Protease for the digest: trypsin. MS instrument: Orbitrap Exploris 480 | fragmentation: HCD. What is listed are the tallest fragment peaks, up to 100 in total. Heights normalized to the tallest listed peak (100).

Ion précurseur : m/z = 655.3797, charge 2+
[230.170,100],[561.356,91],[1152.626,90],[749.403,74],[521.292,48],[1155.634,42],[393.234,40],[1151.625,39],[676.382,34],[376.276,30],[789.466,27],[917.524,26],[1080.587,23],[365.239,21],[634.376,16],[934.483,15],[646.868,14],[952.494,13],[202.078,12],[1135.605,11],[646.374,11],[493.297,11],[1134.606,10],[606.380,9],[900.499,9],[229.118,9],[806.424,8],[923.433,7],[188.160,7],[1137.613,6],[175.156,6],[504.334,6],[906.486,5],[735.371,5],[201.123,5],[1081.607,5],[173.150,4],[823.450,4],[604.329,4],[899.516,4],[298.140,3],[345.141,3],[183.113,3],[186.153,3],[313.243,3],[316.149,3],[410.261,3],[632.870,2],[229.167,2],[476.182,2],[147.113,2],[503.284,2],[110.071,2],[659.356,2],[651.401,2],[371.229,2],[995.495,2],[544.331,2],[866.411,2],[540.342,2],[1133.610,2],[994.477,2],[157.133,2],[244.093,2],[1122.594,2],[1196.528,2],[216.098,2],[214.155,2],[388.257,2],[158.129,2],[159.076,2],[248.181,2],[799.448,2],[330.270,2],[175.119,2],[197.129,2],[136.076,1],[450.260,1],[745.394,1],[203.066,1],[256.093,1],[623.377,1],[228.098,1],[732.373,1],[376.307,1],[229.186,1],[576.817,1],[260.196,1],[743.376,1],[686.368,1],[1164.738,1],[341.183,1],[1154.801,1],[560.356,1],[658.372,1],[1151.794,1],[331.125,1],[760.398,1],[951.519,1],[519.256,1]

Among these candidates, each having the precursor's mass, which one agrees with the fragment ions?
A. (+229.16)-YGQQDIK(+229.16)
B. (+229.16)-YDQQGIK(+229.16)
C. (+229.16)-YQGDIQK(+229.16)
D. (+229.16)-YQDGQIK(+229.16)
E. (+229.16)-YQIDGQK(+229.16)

E, which is (+229.16)-YQIDGQK(+229.16).

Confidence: 0.99
Labelled peaks: y1 376.276; y2 504.334; y3 561.356; y4 676.382; y5 789.466; y6 917.524; b1 393.234; b2 521.292; b3 634.376; b4 749.403; b5 806.424; b6 934.483; y3-NH3 544.331; y4-H2O 658.372; y4-NH3 659.356; y6-H2O 899.516; y6-NH3 900.499; y6-H2O++ 450.260; b2-H2O 503.284; b4-NH3 732.373; a1 365.239; a2 493.297; a3 606.380; a6 906.486; precursor-H2O++ 646.374; precursor-NH3++ 646.868; int ID-CO 201.123; int ID 229.118; immonium Y 136.076; tag ion 230.170